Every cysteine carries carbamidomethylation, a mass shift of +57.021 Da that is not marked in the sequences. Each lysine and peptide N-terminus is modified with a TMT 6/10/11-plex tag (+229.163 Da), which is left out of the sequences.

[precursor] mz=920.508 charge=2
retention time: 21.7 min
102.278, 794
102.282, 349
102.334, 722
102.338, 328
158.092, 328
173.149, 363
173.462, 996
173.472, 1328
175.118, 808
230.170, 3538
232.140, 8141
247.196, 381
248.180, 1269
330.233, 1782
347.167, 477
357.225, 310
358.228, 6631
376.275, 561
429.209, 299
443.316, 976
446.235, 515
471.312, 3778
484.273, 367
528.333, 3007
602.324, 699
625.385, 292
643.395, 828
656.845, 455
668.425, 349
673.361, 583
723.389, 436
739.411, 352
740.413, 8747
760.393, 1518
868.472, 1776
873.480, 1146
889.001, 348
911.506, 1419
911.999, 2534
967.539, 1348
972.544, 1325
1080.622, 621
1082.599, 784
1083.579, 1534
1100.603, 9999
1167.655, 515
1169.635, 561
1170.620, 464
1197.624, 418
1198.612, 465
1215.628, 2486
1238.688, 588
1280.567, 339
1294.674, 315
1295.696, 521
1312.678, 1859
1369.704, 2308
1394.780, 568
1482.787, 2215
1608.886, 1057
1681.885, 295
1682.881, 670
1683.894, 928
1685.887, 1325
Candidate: QLGPN(deam)QVLSAGVVDGR
Posterior probability: 99%
Modifications: deamidation on N5 | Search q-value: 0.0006 | Source protein: 5-methyltetrahydropteroyltriglutamate--homocysteine S-methyltransferase (CTHT_0023250, G0S4R4) | Protein's organism: Chaetomium thermophilum | Measured neutral mass: 1839.001 Da | Stretches of unproven order: G11-V12
Ion assignments:
175.118 y1+
232.140 y2+
347.167 y3+
446.235 y4+
602.324 y6+
673.361 y7+
760.393 y8+
873.480 y9+
972.544 y10+
1100.603 y11+
1215.628 y12+
1312.678 y13+
656.845 y13++
1369.704 y14+
1482.787 y15+
358.228 b1+
471.312 b2+
528.333 b3+
625.385 b4+
740.413 b5+
868.472 b6+
967.539 b7+
1080.622 b8+
1167.655 b9+
1238.688 b10+
1394.780 b12+
1608.886 b14+
158.092 y1-NH3+
429.209 y4-NH3+
1082.599 y11-H2O+
1083.579 y11-NH3+
1197.624 y12-H2O+
1198.612 y12-NH3+
1294.674 y13-H2O+
723.389 b5-NH3+
330.233 a1+
443.316 a2+
911.506 parent-H2O++
911.999 parent-NH3++
230.170 whole tag

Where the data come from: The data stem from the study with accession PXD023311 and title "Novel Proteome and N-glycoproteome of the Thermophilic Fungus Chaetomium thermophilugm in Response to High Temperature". This one is from Thermochaetoides thermophila. Sample conditions: strain: CGMCC 3.17990; material: mycelium; medium: CCM medium; time: 3 days growth; temperature: 30, 50 and 55 °C mixed in one TMT set; fraction: 17. Digestion: trypsin. The instrument was Q Exactive Plus, and the fragmentation method was HCD.